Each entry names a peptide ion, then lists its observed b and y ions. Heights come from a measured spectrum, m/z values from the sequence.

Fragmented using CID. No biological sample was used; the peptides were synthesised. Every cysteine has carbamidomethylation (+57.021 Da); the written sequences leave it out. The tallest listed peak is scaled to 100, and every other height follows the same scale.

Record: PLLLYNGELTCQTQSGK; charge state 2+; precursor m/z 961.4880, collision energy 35
1824.916   1 <y(16)>
1775.863   2 <b(16)>
1718.842   6 <b(15)>
1711.832   6 <y(15)>
1631.810   14 <b(14)>
1598.748   34 <y(14)>
1503.751   10 <b(13)>
1485.664   86 <y(13)>
1402.703   10 <b(12)>
1322.600   96 <y(12)>
1274.645   7 <b(11)>
1208.558   83 <y(11)>
1151.536   20 <y(10)>
1114.614   18 <b(10)>
1022.494   63 <y(9)>
1013.567   27 <b(9)>
912.962   2 <y(16)^2>
909.409   100 <y(8)>
900.483   21 <b(8)>
856.420   23 <y(15)^2>
808.362   59 <y(7)>
799.878   5 <y(14)^2>
771.440   3 <b(7)>
743.336   8 <y(13)^2>
714.419   17 <b(6)>
661.804   1 <y(12)^2>
648.331   14 <y(6)>
604.782   2 <y(11)^2>
600.376   25 <b(5)>
576.272   1 <y(10)^2>
520.273   19 <y(5)>
455.208   1 <y(8)^2>
437.312   20 <b(4)>
419.225   8 <y(4)>
324.228   22 <b(3)>
291.166   7 <y(3)>

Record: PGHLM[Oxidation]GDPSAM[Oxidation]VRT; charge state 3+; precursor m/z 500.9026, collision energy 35
1126.466   1 <b(11)>
979.430   1 <b(10)>
949.441   1 <y(9)>
908.393   2 <b(9)>
892.419   1 <y(8)>
821.361   1 <b(8)>
777.392   26 <y(7)>
724.308   46 <b(7)>
702.324   1 <y(13)^2>
691.321   6 <b(13)^2>
680.340   8 <y(6)>
673.813   1 <y(12)^2>
613.271   2 <b(12)^2>
609.281   2 <b(6)>
605.284   1 <y(11)^2>
593.308   16 <y(5)>
563.736   9 <b(11)^2>
552.260   2 <b(5)>
548.742   3 <y(10)^2>
522.270   20 <y(4)>
490.219   8 <b(10)^2>
475.224   1 <y(9)^2>
454.700   11 <b(9)^2>
446.713   5 <y(8)^2>
411.184   4 <b(8)^2>
405.224   4 <b(4)>
389.200   100 <y(7)^2>
375.235   9 <y(3)>
362.658   82 <b(7)^2>
340.673   1 <y(6)^2>
305.144   1 <b(6)^2>
297.157   5 <y(5)^2>
292.140   1 <b(3)>
276.634   8 <b(5)^2>
276.167   8 <y(2)>
261.639   1 <y(4)^2>
203.116   1 <b(4)^2>
188.121   1 <y(3)^2>
155.081   1 <b(2)>
146.574   1 <b(3)^2>

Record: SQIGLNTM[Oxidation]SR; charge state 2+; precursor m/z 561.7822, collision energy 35
948.445   1 <b(9)>
907.467   71 <y(8)>
861.413   3 <b(8)>
794.383   100 <y(7)>
737.361   14 <y(6)>
714.378   2 <b(7)>
624.277   39 <y(5)>
613.330   5 <b(6)>
518.266   2 <y(9)^2>
510.234   13 <y(4)>
499.287   16 <b(5)>
454.237   33 <y(8)^2>
409.186   5 <y(3)>
397.695   1 <y(7)^2>
386.203   5 <b(4)>
369.184   3 <y(6)^2>
329.182   21 <b(3)>
262.151   5 <y(2)>
216.098   44 <b(2)>
175.119   1 <y(1)>

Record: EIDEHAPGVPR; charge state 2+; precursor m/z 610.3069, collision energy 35
1045.495   1 <b(10)>
977.480   6 <y(9)>
948.442   14 <b(9)>
862.453   4 <y(8)>
849.374   1 <b(8)>
792.352   1 <b(7)>
733.410   20 <y(7)>
695.299   42 <b(6)>
624.262   10 <b(5)>
596.352   36 <y(6)>
545.786   7 <y(10)^2>
525.314   100 <y(5)>
523.251   1 <b(10)^2>
489.244   19 <y(9)^2>
487.203   1 <b(4)>
474.725   1 <b(9)^2>
431.730   10 <y(8)^2>
428.262   4 <y(4)>
425.190   1 <b(8)^2>
371.240   1 <y(3)>
367.209   8 <y(7)^2>
358.161   1 <b(3)>
348.153   1 <b(6)^2>
298.679   1 <y(6)^2>
272.172   14 <y(2)>
263.161   1 <y(5)^2>
243.134   1 <b(2)>
175.119   1 <y(1)>

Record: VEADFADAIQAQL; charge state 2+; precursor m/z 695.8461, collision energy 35
1291.616   1 <y(12)>
1259.590   3 <b(12)>
1162.574   1 <y(11)>
1131.532   14 <b(11)>
1091.537   5 <y(10)>
1060.495   29 <b(10)>
976.510   7 <y(9)>
932.436   100 <b(9)>
829.441   14 <y(8)>
819.352   31 <b(8)>
758.404   18 <y(7)>
748.315   25 <b(7)>
643.377   18 <y(6)>
633.288   26 <b(6)>
572.340   23 <y(5)>
562.251   14 <b(5)>
459.256   53 <y(4)>
415.182   5 <b(4)>
331.198   8 <y(3)>
300.155   5 <b(3)>
260.160   5 <y(2)>
229.118   2 <b(2)>

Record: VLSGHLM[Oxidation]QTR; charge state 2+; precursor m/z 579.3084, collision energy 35
1058.541   1 <y(9)>
983.498   3 <b(9)>
945.457   34 <y(8)>
882.450   6 <b(8)>
858.425   10 <y(7)>
801.404   8 <y(6)>
754.392   4 <b(7)>
664.345   23 <y(5)>
607.356   14 <b(6)>
551.261   20 <y(4)>
529.774   26 <y(9)^2>
494.272   13 <b(5)>
473.232   100 <y(8)^2>
441.729   4 <b(8)^2>
429.716   15 <y(7)^2>
404.225   6 <y(3)>
401.205   15 <y(6)^2>
357.213   1 <b(4)>
332.676   1 <y(5)^2>
304.182   1 <b(6)^2>
300.192   2 <b(3)>
276.167   4 <y(2)>
213.160   5 <b(2)>
175.119   1 <y(1)>

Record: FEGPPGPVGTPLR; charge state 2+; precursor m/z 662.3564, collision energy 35
1176.637   1 <y(12)>
1149.594   2 <b(12)>
1047.595   17 <y(11)>
1036.510   1 <b(11)>
990.573   4 <y(10)>
939.457   8 <b(10)>
893.520   31 <y(9)>
838.409   2 <b(9)>
796.468   9 <y(8)>
781.388   9 <b(8)>
739.446   17 <y(7)>
682.320   1 <b(7)>
642.393   1 <y(6)>
588.822   2 <y(12)^2>
585.267   6 <b(6)>
543.325   19 <y(5)>
528.245   2 <b(5)>
524.301   100 <y(11)^2>
495.790   68 <y(10)^2>
486.303   5 <y(4)>
447.264   7 <y(9)^2>
431.193   2 <b(4)>
385.256   15 <y(3)>
370.227   1 <y(7)^2>
334.140   2 <b(3)>
288.203   1 <y(2)>
277.118   4 <b(2)>

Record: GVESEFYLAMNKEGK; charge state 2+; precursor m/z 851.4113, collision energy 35
1555.710   6 <b(14)>
1545.725   4 <y(13)>
1498.688   29 <b(13)>
1416.683   12 <y(12)>
1369.646   3 <b(12)>
1329.651   12 <y(11)>
1241.551   3 <b(11)>
1200.608   71 <y(10)>
1127.508   8 <b(10)>
1053.540   76 <y(9)>
996.467   17 <b(9)>
925.430   12 <b(8)>
890.476   72 <y(8)>
812.346   14 <b(7)>
778.359   28 <b(14)^2>
777.392   100 <y(7)>
773.366   41 <y(13)^2>
708.845   42 <y(12)^2>
706.355   59 <y(6)>
685.326   1 <b(12)^2>
665.329   8 <y(11)^2>
649.283   11 <b(6)>
600.808   5 <y(10)^2>
575.315   27 <y(5)>
527.273   3 <y(9)^2>
502.214   9 <b(5)>
461.272   10 <y(4)>
389.200   1 <y(7)^2>
373.172   3 <b(4)>
333.177   7 <y(3)>
286.140   2 <b(3)>

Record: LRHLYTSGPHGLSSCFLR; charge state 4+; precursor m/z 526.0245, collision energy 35
1230.605   1 <y(11)>
1162.612   1 <b(10)>
1076.531   1 <y(9)>
963.986   1 <b(17)^2>
939.472   14 <y(8)>
928.500   1 <b(8)>
907.444   3 <b(16)^2>
882.450   28 <y(7)>
871.478   1 <b(7)>
847.920   3 <y(15)^2>
833.910   3 <b(15)^2>
791.378   29 <y(14)^2>
784.446   2 <b(6)>
769.366   45 <y(6)>
753.894   6 <b(14)^2>
709.846   100 <y(13)^2>
683.399   26 <b(5)>
682.334   19 <y(5)>
666.862   9 <b(12)^2>
663.336   5 <y(17)^3>
659.322   45 <y(12)^2>
615.806   14 <y(11)^2>
611.302   6 <y(16)^3>
610.320   7 <b(11)^2>
605.298   5 <b(16)^3>
595.302   18 <y(4)>
587.295   5 <y(10)^2>
581.809   4 <b(10)^2>
565.615   4 <y(15)^3>
556.275   12 <b(15)^3>
527.921   1 <y(14)^3>
520.335   26 <b(4)>
502.932   17 <b(14)^3>
473.921   16 <b(13)^3>
473.566   4 <y(13)^3>
470.239   7 <y(8)^2>
464.754   8 <b(8)^2>
444.911   25 <b(12)^3>
436.243   16 <b(7)^2>
435.271   27 <y(3)>
407.251   57 <b(3)>
407.216   57 <b(11)^3>
392.727   19 <b(6)^2>
391.866   1 <y(10)^3>
388.209   17 <b(10)^3>
385.187   2 <y(6)^2>
359.515   2 <y(9)^3>
342.522   26 <b(9)^3>
342.203   26 <b(5)^2>
310.171   2 <b(8)^3>
298.155   5 <y(4)^2>
291.164   1 <b(7)^3>
288.203   7 <y(2)>
270.192   5 <b(2)>
262.154   3 <b(6)^3>
260.671   9 <b(4)^2>
228.471   1 <b(5)^3>
218.139   1 <y(3)^2>
204.129   1 <b(3)^2>
175.119   4 <y(1)>
174.117   1 <b(4)^3>

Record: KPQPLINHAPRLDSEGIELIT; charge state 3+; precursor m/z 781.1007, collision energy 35
1664.860   1 <y(15)>
1480.838   1 <b(13)>
1413.758   1 <y(13)>
1365.811   1 <b(12)>
1342.721   1 <y(12)>
1252.727   1 <b(11)>
1245.668   1 <y(11)>
1111.618   3 <b(20)^2>
1107.100   1 <y(20)^2>
1089.567   1 <y(10)>
1058.573   1 <y(19)^2>
1055.076   100 <b(19)^2>
999.573   23 <b(9)>
998.534   59 <b(18)^2>
994.544   1 <y(18)^2>
976.483   1 <y(9)>
934.013   16 <b(17)^2>
928.536   1 <b(8)>
877.471   4 <b(16)^2>
861.456   1 <y(8)>
848.960   2 <b(15)^2>
791.477   1 <b(7)>
707.383   2 <y(13)^2>
683.409   1 <b(12)^2>
671.864   1 <y(12)^2>
645.382   1 <y(6)>
626.867   1 <b(11)^2>
623.338   8 <y(11)^2>
588.360   1 <y(5)>
500.290   5 <b(9)^2>
475.276   1 <y(4)>
464.772   1 <b(8)^2>
451.266   1 <b(4)>
354.214   1 <b(3)>
346.234   1 <y(3)>
339.221   1 <b(6)^2>
233.150   1 <y(2)>
226.155   1 <b(2)>
226.137   1 <b(4)^2>

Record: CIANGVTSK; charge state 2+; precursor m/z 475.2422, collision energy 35
803.372   1 <b(8)>
789.446   2 <y(8)>
716.340   1 <b(7)>
676.362   100 <y(7)>
615.292   2 <b(6)>
605.325   18 <y(6)>
516.224   1 <b(5)>
491.282   10 <y(5)>
459.202   4 <b(4)>
434.261   2 <y(4)>
395.227   1 <y(8)^2>
345.159   9 <b(3)>
338.685   1 <y(7)^2>
335.193   10 <y(3)>
303.166   1 <y(6)^2>
274.122   24 <b(2)>
246.145   57 <y(5)^2>
234.145   3 <y(2)>
217.634   1 <y(4)^2>
147.113   1 <y(1)>

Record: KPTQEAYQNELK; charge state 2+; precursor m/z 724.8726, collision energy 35
1320.643   52 <y(11)>
1302.632   50 <b(11)>
1223.590   68 <y(10)>
1189.548   75 <b(10)>
1122.543   40 <y(9)>
1060.506   8 <b(9)>
994.484   39 <y(8)>
946.463   22 <b(8)>
865.441   51 <y(7)>
818.404   32 <b(7)>
794.404   39 <y(6)>
660.825   100 <y(11)^2>
655.341   22 <b(6)>
651.820   14 <b(11)^2>
631.341   21 <y(5)>
612.299   9 <y(10)^2>
595.278   24 <b(10)^2>
584.304   17 <b(5)>
561.775   3 <y(9)^2>
530.757   8 <b(9)^2>
503.282   20 <y(4)>
473.735   5 <b(8)^2>
455.261   7 <b(4)>
433.224   1 <y(7)^2>
397.706   1 <y(6)^2>
389.239   6 <y(3)>
328.174   1 <b(6)^2>
327.203   8 <b(3)>
260.197   31 <y(2)>
226.155   32 <b(2)>

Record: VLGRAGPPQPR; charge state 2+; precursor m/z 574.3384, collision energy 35
973.558   11 <b(10)>
935.517   1 <y(9)>
878.495   3 <y(8)>
876.505   100 <b(9)>
748.446   5 <b(8)>
722.394   93 <y(7)>
651.394   65 <b(7)>
651.357   65 <y(6)>
594.336   41 <y(5)>
554.341   23 <b(6)>
524.804   13 <y(10)^2>
497.319   17 <b(5)>
497.283   17 <y(4)>
487.283   4 <b(10)^2>
468.262   12 <y(9)^2>
439.751   5 <y(8)^2>
438.756   3 <b(9)^2>
426.282   31 <b(4)>
400.230   2 <y(3)>
374.727   6 <b(8)^2>
361.701   1 <y(7)^2>
326.200   2 <b(7)^2>
326.182   2 <y(6)^2>
297.672   2 <y(5)^2>
272.172   19 <y(2)>
270.181   2 <b(3)>
249.163   1 <b(5)^2>
213.160   7 <b(2)>
175.119   6 <y(1)>

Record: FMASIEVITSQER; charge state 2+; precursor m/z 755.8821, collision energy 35
1363.689   3 <y(12)>
1336.645   6 <b(12)>
1232.648   26 <y(11)>
1207.603   13 <b(11)>
1161.611   18 <y(10)>
1079.544   7 <b(10)>
1074.579   20 <y(9)>
992.512   29 <b(9)>
961.495   100 <y(8)>
891.464   30 <b(8)>
832.452   44 <y(7)>
778.380   17 <b(7)>
733.384   90 <y(6)>
682.348   9 <y(12)^2>
679.312   16 <b(6)>
620.300   85 <y(5)>
616.828   7 <y(11)^2>
581.309   5 <y(10)^2>
550.269   15 <b(5)>
519.252   85 <y(4)>
437.185   6 <b(4)>
432.220   25 <y(3)>
367.196   1 <y(6)^2>
350.153   7 <b(3)>
304.162   11 <y(2)>
279.116   8 <b(2)>